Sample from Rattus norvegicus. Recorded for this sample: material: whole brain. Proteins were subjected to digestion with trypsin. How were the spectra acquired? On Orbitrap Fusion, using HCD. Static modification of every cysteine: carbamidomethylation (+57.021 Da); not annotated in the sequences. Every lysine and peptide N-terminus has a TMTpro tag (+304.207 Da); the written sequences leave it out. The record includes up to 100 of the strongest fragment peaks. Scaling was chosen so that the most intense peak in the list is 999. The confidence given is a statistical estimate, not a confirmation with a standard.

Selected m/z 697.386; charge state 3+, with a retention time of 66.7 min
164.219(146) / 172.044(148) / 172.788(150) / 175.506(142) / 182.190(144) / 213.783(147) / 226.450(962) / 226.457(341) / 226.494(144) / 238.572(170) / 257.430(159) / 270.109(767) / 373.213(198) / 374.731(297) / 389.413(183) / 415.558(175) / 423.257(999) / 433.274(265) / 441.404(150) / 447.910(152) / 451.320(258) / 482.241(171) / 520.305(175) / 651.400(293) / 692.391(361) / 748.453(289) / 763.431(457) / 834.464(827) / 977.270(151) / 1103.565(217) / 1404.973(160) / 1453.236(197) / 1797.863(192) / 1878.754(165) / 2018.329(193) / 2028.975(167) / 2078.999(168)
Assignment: QSATAAPGDAAPPAEK [secure]
Modified residues: only the fixed ones | Calculated monoisotopic mass: 2089.1301 Da | Cleavages seen: 10 of 15 | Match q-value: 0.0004 | From protein: Serine/threonine-protein phosphatase 1 regulatory subunit 10 (Ppp1r10, O55000)
Marked peaks:
m/z 270.109: internal PGD
m/z 374.731: y4^2
m/z 423.257: y5^2
m/z 433.274: b1
m/z 451.320: y1
m/z 520.305: b2
m/z 651.400: y3
m/z 692.391: b4
m/z 748.453: y4
m/z 763.431: b5
m/z 834.464: b6
m/z 1103.565: b9